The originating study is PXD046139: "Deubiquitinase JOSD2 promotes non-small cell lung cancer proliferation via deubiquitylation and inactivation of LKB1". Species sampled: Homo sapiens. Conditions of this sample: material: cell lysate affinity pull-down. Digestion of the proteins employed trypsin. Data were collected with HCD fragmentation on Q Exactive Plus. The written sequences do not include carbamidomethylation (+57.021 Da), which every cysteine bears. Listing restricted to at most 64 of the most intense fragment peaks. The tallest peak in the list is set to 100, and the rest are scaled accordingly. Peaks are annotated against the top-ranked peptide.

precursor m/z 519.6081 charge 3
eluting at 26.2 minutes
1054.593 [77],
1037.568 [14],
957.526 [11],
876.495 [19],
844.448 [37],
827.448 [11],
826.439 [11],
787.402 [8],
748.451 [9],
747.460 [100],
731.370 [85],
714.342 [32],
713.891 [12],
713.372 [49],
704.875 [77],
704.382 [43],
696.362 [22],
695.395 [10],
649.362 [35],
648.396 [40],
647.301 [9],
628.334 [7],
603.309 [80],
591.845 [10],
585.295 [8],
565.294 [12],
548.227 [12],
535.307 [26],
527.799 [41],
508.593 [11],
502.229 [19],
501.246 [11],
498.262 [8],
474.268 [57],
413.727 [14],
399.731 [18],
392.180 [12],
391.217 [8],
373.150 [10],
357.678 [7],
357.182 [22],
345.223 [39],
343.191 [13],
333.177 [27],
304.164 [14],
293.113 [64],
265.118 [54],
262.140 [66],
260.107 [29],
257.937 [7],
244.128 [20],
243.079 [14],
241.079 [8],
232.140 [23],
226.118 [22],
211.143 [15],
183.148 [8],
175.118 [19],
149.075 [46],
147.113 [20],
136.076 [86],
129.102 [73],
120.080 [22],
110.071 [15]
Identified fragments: 175.118 = y1, 183.148 = PL-CO internal, 211.143 = PL internal, 232.140 = y2, 243.079 = b2-NH3, 244.128 = DK internal, 260.107 = b2, 345.223 = y3, 357.182 = b6^2+, 357.678 = y6-NH3^2+, 413.727 = b7^2+, 474.268 = y4, 527.799 = y9^2+, 585.295 = y5-H2O, 591.845 = y10^2+, 603.309 = y5, 649.362 = y11^2+, 704.382 = y12-H2O^2+, 704.875 = y12-NH3^2+, 713.372 = b6, 714.342 = y6-NH3, 731.370 = y6, 826.439 = b7, 827.448 = b7 13C, 844.448 = y7, 957.526 = y8, 1037.568 = y9-NH3, 1054.593 = y9
Call: MQDKPLLQEELGR 0.99
Mods: none | Theoretical neutral mass: 1555.8028 Da | Error: -0.2 ppm | Intensity explained: 49% | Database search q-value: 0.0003 | Neutral mass: 1555.802 Da | Termini: one end was not made by the enzyme | Residues whose order the peaks leave open: M1-Q2